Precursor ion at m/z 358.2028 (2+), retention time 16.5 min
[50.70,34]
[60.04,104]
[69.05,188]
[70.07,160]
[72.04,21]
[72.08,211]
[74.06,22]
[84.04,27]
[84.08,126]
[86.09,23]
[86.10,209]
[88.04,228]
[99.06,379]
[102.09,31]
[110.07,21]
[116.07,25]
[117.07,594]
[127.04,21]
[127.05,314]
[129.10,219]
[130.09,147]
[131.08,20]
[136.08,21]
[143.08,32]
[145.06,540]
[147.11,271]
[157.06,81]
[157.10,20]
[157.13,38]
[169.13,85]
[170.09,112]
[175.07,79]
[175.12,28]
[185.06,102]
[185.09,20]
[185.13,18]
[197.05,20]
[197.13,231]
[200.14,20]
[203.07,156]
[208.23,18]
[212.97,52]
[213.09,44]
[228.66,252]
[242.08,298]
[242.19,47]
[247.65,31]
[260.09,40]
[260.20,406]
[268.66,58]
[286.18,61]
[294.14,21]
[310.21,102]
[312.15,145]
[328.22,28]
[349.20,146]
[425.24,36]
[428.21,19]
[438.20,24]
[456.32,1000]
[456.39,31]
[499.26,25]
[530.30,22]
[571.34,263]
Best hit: GSDPVLK
Probability: 65%
Runners-up: something unlisted [35%]
Observed mass: 714.391 Da
Ions assigned: y1 at 147.11; y2 at 260.20; y4 at 456.32; y4²⁺ at 228.66; y5 at 571.34; y5²⁺ at 286.18; b2 at 145.06; b3 at 260.09; y1-H2O at 129.10; y1-NH3 at 130.09; y2-H2O at 242.19; b2-H2O at 127.05; b3-H2O at 242.08; b5-H2O at 438.20; a2 at 117.07; precursor-H2O²⁺ at 349.20; internal-PV-CO at 169.13; internal-SD-CO at 175.07; internal-SD-H2O at 185.06; internal-DP-CO at 185.09; internal-PV at 197.13; internal-SD at 203.07; internal-DP at 213.09; internal-PVL at 310.21; internal-DPV at 312.15; internal-DPVL at 425.24; imm S at 60.04; imm P at 70.07; imm V at 72.08; imm K-NH3 at 84.08; imm L/I at 86.10; imm D at 88.04

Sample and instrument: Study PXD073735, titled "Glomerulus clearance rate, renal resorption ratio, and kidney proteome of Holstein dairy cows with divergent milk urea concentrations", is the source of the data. The origin of the sample is Bos taurus. The sample: strain: German Holstein; material: kidney cortex and medulla; medium: total mixed ration, 15% crude protein. Enzymatic digestion was performed using trypsin. The data come from Q Exactive HF.